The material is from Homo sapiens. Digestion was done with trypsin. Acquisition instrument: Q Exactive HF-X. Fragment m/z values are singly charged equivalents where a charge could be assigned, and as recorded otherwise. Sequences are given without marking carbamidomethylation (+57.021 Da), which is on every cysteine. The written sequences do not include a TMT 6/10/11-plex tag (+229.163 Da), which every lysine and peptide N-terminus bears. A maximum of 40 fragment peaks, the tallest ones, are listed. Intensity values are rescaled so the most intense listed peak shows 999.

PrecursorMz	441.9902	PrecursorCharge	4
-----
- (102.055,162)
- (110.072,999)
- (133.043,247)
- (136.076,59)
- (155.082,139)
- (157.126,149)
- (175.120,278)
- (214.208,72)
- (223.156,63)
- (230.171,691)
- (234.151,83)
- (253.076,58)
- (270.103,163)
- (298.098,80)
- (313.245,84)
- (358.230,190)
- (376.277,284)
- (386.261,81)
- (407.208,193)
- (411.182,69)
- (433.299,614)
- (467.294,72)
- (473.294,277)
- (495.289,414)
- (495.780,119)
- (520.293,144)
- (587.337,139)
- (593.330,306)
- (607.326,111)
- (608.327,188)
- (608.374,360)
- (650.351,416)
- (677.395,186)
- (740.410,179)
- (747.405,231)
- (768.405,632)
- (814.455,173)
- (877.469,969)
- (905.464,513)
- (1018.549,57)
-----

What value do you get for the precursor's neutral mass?
Using (m/z − 1.00728) × 4, the mass is 1763.932 Da.

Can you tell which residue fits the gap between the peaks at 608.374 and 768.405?
Gap 160.031: cysteine (C) with carbamidomethylation, residue mass 160.031.

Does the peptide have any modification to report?
Modifications to report: none.

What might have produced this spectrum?
* QHICHIPGCGK - secure

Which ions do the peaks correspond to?
376.277  y1+ +K
433.299  y2+ +G
593.330  y3+ +C
650.351  y4+ +G
747.405  y5+ +P
358.230  b1+ +Q
495.289  b2+ +H
608.374  b3+ +I
768.405  b4+ +C
905.464  b5+ +H
1018.549  b6+ +I
467.294  a2+
740.410  a4+
877.469  a5+
155.082  internal PG
270.103  internal CH-CO
298.098  internal CH
411.182  internal HIC
110.072  immonium H
133.043  immonium C(cam)
230.171  cleaved tag

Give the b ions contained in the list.
b1, b2, b3, b4, b5 and b6.

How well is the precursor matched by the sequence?
Against the calculated m/z of 441.9905, the error is -0.7 ppm.